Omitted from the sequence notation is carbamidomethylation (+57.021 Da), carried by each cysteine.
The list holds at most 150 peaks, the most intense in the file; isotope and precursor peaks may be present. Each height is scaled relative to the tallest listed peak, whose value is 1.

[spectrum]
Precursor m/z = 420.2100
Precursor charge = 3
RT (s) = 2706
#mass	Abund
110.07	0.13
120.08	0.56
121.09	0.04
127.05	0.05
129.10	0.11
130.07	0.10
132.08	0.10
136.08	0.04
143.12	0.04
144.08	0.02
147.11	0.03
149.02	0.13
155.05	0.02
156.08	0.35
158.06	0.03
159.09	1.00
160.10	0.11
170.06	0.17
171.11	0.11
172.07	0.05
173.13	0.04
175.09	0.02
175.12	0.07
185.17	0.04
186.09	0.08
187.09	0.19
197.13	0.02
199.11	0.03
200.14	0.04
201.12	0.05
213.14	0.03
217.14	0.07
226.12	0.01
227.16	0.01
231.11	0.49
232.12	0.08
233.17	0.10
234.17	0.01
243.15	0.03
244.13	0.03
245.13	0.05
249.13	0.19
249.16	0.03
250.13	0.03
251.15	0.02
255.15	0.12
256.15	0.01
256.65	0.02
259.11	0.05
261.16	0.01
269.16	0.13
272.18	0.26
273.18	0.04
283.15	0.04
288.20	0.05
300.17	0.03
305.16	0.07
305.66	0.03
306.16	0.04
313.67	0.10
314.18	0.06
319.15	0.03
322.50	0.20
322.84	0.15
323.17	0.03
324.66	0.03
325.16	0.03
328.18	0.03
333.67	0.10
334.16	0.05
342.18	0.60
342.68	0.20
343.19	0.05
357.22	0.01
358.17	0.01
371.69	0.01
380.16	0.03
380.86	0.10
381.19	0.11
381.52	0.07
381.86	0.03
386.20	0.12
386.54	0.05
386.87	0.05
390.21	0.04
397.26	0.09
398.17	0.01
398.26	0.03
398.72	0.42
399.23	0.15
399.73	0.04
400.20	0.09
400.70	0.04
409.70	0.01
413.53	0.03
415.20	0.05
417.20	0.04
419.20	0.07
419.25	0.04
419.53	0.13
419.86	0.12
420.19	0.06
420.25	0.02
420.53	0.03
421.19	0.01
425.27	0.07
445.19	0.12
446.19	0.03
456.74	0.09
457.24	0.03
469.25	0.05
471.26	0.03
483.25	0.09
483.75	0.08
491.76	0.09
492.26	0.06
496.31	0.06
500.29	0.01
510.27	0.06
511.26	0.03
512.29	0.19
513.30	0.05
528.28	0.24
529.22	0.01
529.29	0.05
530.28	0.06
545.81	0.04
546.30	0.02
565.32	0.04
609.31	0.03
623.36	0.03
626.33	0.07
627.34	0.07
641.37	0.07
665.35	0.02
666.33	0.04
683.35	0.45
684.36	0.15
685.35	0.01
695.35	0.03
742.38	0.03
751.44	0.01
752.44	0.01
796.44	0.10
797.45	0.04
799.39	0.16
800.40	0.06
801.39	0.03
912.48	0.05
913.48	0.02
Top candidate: EFWLGNDKIH (probable)
Monoisotopic mass: 1257.6142 Da
Mass error: -4.8 ppm
Intensity explained: 54%
Protein's organism: Homo sapiens
Measured neutral mass: 1257.608 Da
Fragment matches: 110.07 (Imm-H) | 120.08 (Imm-F) | 121.09 (Imm-F+i) | 143.12 (internal-LG-28) | 156.08 (y1) | 159.09 (Imm-W) | 160.10 (Imm-W+i) | 171.11 (internal-LG) | 172.07 (internal-GN) | 244.13 (internal-DK) | 249.13 (a2) | 250.13 (a2+i) | 251.15 (y2-18) | 256.65 (y4^2) | 259.11 (b2-18) | 269.16 (y2) | 272.18 (internal-WL-28) | 273.18 (internal-WL-28+i) | 300.17 (internal-WL) | 305.16 (y5-17^2) | 305.66 (y5-17^2+i) | 313.67 (y5^2) | 328.18 (y8^3) | 333.67 (y6-17^2) | 342.18 (y6^2) | 342.68 (y6^2+i) | 343.19 (y6^2+2i) | 357.22 (internal-DKI) | 358.17 (internal-NDK) | 390.21 (y7-17^2) | 397.26 (y3) | 398.26 (y3+i) | 398.72 (y7^2) | 399.23 (y7^2+i) | 399.73 (y7^2+2i) | 415.20 (internal-GNDK) | 445.19 (b3-18) | 446.19 (b3-18+i) | 471.26 (internal-NDKI) | 483.25 (y8-17^2) | 483.75 (y8-17^2+i) | 491.76 (y8^2) | 492.26 (y8^2+i) | 512.29 (y4) | 513.30 (y4+i) | 609.31 (y5-17) | 626.33 (y5) | 665.35 (y6-18) | 666.33 (y6-17) | 683.35 (y6) | 684.36 (y6+i) | 685.35 (y6+2i) | 796.44 (y7) | 797.45 (y7+i)

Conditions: organism=Homo sapiens. Fragmentation method: HCD.